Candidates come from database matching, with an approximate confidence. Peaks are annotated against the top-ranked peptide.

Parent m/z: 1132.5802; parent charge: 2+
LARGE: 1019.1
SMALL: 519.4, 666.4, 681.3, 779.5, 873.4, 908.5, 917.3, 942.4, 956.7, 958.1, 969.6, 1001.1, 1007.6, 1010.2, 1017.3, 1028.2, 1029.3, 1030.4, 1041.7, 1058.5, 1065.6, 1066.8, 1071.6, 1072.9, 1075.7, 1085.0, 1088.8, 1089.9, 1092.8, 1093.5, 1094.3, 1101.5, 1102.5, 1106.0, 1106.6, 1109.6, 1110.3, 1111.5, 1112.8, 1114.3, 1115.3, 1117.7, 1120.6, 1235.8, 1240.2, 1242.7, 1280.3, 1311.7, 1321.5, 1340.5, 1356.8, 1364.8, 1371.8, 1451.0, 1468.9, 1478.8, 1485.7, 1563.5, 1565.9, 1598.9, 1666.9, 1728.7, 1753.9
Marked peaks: y5 519.4 | y6 666.4 | y7 779.5 | y8 908.5 | y9 1007.6 | y10 1120.6 | y11 1235.8 | y12 1364.8 | y13 1478.8 | y14 1565.9 | y15 1666.9 | y16 1753.9 | y18²⁺ 1019.1 | y19²⁺ 1075.7 | b12 1356.8 | b13 1485.7 | y18-H2O²⁺ 1010.2
Hits:
#1 NLPWSTSNEDLVELFTTIGK (very strong)
Formula: C102H158N24O34; Calculated mass: 2263.1372 Da; Precursor error: +3.8 ppm; Bonds covered: 14 of 19

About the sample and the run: The digestion used trypsin. The peptide ions were fragmented by CID; the mass spectrometer was LTQ Orbitrap Elite. Low-resolution MS/MS; allow 0.5 m/z on fragment masses.